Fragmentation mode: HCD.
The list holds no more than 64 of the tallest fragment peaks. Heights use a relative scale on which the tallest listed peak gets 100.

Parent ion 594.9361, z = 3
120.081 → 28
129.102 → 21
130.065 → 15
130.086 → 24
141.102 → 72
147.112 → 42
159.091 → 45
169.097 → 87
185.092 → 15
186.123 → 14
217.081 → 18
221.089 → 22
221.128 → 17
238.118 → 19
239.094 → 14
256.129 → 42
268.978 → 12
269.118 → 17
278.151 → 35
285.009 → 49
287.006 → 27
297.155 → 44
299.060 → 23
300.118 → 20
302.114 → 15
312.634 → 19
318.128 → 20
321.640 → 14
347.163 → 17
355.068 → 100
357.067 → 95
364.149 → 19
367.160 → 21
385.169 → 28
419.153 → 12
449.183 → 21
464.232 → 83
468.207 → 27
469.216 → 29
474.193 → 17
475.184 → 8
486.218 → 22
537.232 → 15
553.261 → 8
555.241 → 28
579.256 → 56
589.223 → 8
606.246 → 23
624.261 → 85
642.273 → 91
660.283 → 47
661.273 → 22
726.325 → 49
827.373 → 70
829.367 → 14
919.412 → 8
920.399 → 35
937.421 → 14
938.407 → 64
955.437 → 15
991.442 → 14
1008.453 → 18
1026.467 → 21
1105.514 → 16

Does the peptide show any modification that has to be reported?
No.

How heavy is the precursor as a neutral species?
1781.786 Da, which is the difference m/z − 1.00728 multiplied by 3.

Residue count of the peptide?
A total of 16 residues.

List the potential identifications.
PASETSSPAQTFDWMK
Estimated probability: 0.99

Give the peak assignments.
147.112: y1
278.151: y2
464.232: y3
579.256: y4
726.325: y5
827.373: y6
955.437: y7
1026.467: y8
169.097: b2
256.129: b3
385.169: b4
486.218: b5
660.283: b7
129.102: y1-H2O
130.086: y1-NH3
937.421: y7-H2O
469.216: y7-H2O²⁺
1008.453: y8-H2O
1105.514: y9-H2O
553.261: y9-H2O²⁺
238.118: b3-H2O
367.160: b4-H2O
468.207: b5-H2O
555.241: b6-H2O
642.273: b7-H2O
141.102: a2
185.092: internal-SP
217.081: internal-SE
297.155: internal-PAQ
302.114: internal-DW
318.128: internal-WM
364.149: internal-TFD
449.183: internal-FDW
120.081: F immonium
159.091: W immonium

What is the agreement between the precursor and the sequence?
Using the theoretical m/z of 594.9383, one obtains an error of -3.7 ppm.

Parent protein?
Homeobox protein Hox-A1 (HOXA1, P49639), residues 194 to 209.

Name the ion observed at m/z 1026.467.
The signal at m/z 1026.467 corresponds to y8, namely the last 8 residues (AQTFDWMK), charge 1+.